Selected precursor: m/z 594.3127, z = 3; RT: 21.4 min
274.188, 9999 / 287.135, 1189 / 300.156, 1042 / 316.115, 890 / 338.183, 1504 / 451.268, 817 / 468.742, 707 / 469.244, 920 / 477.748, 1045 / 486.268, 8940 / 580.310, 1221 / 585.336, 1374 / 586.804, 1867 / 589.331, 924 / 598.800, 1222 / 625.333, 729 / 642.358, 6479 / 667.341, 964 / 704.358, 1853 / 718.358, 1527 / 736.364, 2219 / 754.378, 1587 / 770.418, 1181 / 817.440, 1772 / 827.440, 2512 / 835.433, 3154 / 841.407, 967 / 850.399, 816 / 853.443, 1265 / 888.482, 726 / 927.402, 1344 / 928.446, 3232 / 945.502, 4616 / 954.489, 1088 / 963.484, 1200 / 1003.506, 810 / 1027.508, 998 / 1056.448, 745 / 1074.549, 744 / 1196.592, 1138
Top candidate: SLHLESSVTGQGVPDVR (almost certain, 99%)
Modified residues: none
Molecular formula: C75H125N23O27
Monoisotopic mass: 1779.9115 Da
Precursor error: +2.7 ppm
Share of listed intensity explained: 66%
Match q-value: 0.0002
Source protein: SNF2/helicase domain protein (MXAN_2859, Q1D8F3)
Position in protein: 428-444
Taxon: Myxococcus xanthus
Cleavage: one end was not made by the enzyme
Residues whose order the peaks leave open: S1-H3, P14-D15, V16-R17
What each peak is:
274.188, 9999 [y2] / 287.135, 1189 [TGQ internal] / 300.156, 1042 [n/a] / 316.115, 890 [n/a] / 338.183, 1504 [b3] / 451.268, 817 [b4] / 468.742, 707 [b9-18^2] / 469.244, 920 [y4-17] / 477.748, 1045 [b9^2] / 486.268, 8940 [y4] / 580.310, 1221 [b5] / 585.336, 1374 [y5] / 586.804, 1867 [n/a] / 589.331, 924 [n/a] / 598.800, 1222 [b12^2] / 625.333, 729 [y6-17] / 642.358, 6479 [y6] / 667.341, 964 [b6] / 704.358, 1853 [n/a] / 718.358, 1527 [n/a] / 736.364, 2219 [b7-18] / 754.378, 1587 [b7] / 770.418, 1181 [y7] / 817.440, 1772 [n/a] / 827.440, 2512 [y8] / 835.433, 3154 [b8-18] / 841.407, 967 [n/a] / 850.399, 816 [n/a] / 853.443, 1265 [b8] / 888.482, 726 [n/a] / 927.402, 1344 [n/a] / 928.446, 3232 [n/a] / 945.502, 4616 [n/a] / 954.489, 1088 [b9] / 963.484, 1200 [n/a] / 1003.506, 810 [n/a] / 1027.508, 998 [n/a] / 1056.448, 745 [n/a] / 1074.549, 744 [n/a] / 1196.592, 1138 [b12]

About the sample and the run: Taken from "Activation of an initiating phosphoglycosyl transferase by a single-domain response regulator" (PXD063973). Sampled organism(s): Myxococcus xanthus DK 1622. Conditions of this sample: strain: DK1622 background; material: cells. Proteins were digested with trypsin. Instrument: Orbitrap Exploris 480, HCD.